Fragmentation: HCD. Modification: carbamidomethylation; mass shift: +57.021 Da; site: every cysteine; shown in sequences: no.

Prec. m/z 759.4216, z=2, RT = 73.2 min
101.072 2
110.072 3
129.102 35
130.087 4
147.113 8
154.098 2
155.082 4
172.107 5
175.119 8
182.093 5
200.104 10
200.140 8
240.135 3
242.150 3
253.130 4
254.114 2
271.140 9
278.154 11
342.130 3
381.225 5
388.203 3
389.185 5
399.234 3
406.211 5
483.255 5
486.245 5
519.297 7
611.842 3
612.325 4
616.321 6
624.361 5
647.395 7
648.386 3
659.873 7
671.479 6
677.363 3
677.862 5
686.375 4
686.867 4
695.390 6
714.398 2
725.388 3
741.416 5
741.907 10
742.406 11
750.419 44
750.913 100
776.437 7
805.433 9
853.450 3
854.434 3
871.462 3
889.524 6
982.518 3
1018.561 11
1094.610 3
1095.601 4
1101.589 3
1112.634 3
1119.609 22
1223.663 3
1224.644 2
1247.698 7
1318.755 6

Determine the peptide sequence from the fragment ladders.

The neutral mass calculated from the precursor m/z 759.4216 and charge 2+ is 1516.829 Da.

y ions: C-terminus first, starting mass water plus a proton (19.018):
y1 147.113: +128.095 = K
y2 278.154: +131.041 = M
y3 406.211: +128.057 = Q
y4 519.297: +113.086 = L/I
y5 647.395: +128.098 = K
y6 776.437: +129.042 = E
y7 889.524: +113.087 = L/I
y8 1018.561: +129.037 = E
y9 1119.609: +101.048 = T
y10 1247.698: +128.089 = K
y11 1318.755: +71.057 = A
Step from the last y ion to MH+: 199.08 = a mass that would fit A + Q

b series, reading in from the N-terminus, initial value a proton (1.007):
b2 200.104: +199.097 = a mass that would fit A + Q
b3 271.140: +71.036 = A
b4 399.234: +128.094 = K
b? 742.406: +343.172 = residues not identified by this step
b? 871.462: +129.056 = E
b? 1112.634: +241.172 = a mass that would fit K + L/I
What remains between the final b ion and the whole peptide (MH+, less water)? 387.19 = residues not identified by this step

Reading, N- to C-terminus: [gap 199.097]AKTELEKLQMK (unresolved stretches are given as masses). Any L could be I.

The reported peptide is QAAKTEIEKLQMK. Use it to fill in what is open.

QA weighs 199.096, for the gap of 199.097.
The peptide's calculated mass is 1516.828 Da.

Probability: 99%
Fragment matches: 101.072 is a1 | 129.102 is y1-18 | 130.087 is y1-17 | 147.113 is y1 | 172.107 is a2 | 182.093 is b2-18 | 200.104 is b2 | 200.140 is AK internal | 242.150 is LQ internal | 253.130 is b3-18 | 254.114 is b3-17 | 271.140 is b3 | 278.154 is y2 | 381.225 is b4-18 | 388.203 is y3-18 | 389.185 is y3-17 | 399.234 is b4 | 406.211 is y3 | 483.255 is b5-17 | 519.297 is y4 | 611.842 is b11-18^2 | 612.325 is b11-17^2 | 624.361 is y10^2 | 647.395 is y5 | 659.873 is y11^2 | 677.363 is b12-18^2 | 677.862 is b12-17^2 | 686.375 is b12^2 | 686.867 is y12-17^2 | 695.390 is y12^2 | 725.388 is b7-17 | 742.406 is b7 | 750.419 is parent-18^2 | 750.913 is parent-17^2 | 776.437 is y6 | 853.450 is b8-18 | 854.434 is b8-17 | 871.462 is b8 | 889.524 is y7 | 982.518 is b9-17 | 1018.561 is y8 | 1094.610 is b10-18 | 1095.601 is b10-17 | 1101.589 is y9-18 | 1112.634 is b10 | 1119.609 is y9 | 1223.663 is b11-17 | 1247.698 is y10 | 1318.755 is y11